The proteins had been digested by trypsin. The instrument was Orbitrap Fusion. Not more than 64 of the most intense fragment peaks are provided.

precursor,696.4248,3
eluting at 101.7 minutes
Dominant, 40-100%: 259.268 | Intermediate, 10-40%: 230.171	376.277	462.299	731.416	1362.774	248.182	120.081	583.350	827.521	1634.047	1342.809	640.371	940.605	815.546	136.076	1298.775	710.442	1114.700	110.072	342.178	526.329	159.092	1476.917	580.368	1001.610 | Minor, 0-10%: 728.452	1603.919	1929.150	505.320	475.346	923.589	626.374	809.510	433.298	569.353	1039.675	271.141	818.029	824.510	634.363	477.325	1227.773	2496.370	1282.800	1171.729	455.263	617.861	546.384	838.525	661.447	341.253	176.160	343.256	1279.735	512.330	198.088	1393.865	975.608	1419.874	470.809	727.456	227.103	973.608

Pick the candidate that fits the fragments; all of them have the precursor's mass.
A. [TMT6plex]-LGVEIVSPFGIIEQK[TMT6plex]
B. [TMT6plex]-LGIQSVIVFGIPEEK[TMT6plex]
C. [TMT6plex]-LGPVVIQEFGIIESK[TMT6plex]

B, namely [TMT6plex]-LGIQSVIVFGIPEEK[TMT6plex]. The counts of b and y ions that match are 2 for A, 9 for B and 3 for C.

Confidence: 99%
Annotated peaks: immonium F = 120.081, tag ion = 230.171, b1 = 343.256, y1 = 376.277, y2 = 505.320, y3 = 634.363, b5-H2O = 710.442, b5 = 728.452, y4 = 731.416, b6-H2O = 809.510, b6 = 827.521, b7 = 940.605, b8 = 1039.675